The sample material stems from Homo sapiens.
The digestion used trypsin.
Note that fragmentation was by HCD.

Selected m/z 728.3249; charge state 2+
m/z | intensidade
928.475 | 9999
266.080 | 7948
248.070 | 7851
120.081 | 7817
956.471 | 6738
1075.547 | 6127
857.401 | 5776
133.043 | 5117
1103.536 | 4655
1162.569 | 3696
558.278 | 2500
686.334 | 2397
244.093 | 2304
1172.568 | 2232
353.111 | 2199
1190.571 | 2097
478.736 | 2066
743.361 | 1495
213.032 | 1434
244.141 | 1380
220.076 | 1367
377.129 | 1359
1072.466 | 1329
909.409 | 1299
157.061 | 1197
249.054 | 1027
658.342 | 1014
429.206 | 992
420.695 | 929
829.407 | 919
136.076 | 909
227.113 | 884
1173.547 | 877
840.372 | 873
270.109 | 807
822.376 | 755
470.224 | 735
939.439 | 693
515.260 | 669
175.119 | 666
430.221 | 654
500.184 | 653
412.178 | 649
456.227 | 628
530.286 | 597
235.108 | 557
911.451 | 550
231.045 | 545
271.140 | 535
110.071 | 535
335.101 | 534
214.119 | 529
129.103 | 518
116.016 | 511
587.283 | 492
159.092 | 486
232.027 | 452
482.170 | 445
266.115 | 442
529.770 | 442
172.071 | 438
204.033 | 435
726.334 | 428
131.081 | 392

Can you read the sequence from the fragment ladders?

Converting the precursor at m/z 728.3249 (2+) to neutral mass gives 1454.635 Da.

Reading the y ions from the C-terminus, with water plus a proton (19.018) as the start:
y2 266.080: +247.062 = a gap consistent with C(+57.02) + S
y3 353.111: +87.031 = S
y4 500.184: +147.073 = F
Delta mass, final y ion to intact peptide (MH+): 955.46 = a stretch of undetermined residues

b series (read from the N-terminus; start 1.007, a proton):
b2 244.141: +243.134 = a gap consistent with D + K, or R + S
b3 430.221: +186.080 = W
b4 558.278: +128.057 = Q
b5 686.334: +128.056 = Q
b6 743.361: +57.027 = G
b7 857.401: +114.040 = N
b8 956.471: +99.070 = V
b9 1103.536: +147.065 = F
b10 1190.571: +87.035 = S
Last b ion to MH+ minus water: 247.06 = a gap consistent with C(+57.02) + S

That gives {243.134}WQQGNVFS{247.062}; these steps do not settle the rest.

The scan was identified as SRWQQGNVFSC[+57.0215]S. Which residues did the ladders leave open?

The gap of 243.134 is SR, calculated 243.133.
The gap of 247.062 is C[+57.0215]S, calculated 247.063.
Peptide mass: 1454.636 Da (calculated).

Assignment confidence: secure
Assignments:
120.081 immonium F
133.043 immonium C(cam)
159.092 immonium W
172.071 internal GN
214.119 internal NV
227.113 b2-NH3
235.108 internal FS
244.141 b2
248.070 y2-H2O
266.080 y2
271.140 internal GNV
335.101 y3-H2O
353.111 y3
420.695 b7-NH3²⁺
429.206 b7²⁺
430.221 b3
470.224 b8-NH3²⁺
478.736 b8²⁺
482.170 y4-H2O
500.184 y4
530.286 a4
558.278 b4
587.283 b10-NH3²⁺
658.342 a5
686.334 b5
726.334 b6-NH3
743.361 b6
829.407 a7
840.372 b7-NH3
857.401 b7
928.475 a8
939.439 b8-NH3
956.471 b8
1075.547 a9
1103.536 b9
1162.569 a10
1172.568 b10-H2O
1173.547 b10-NH3
1190.571 b10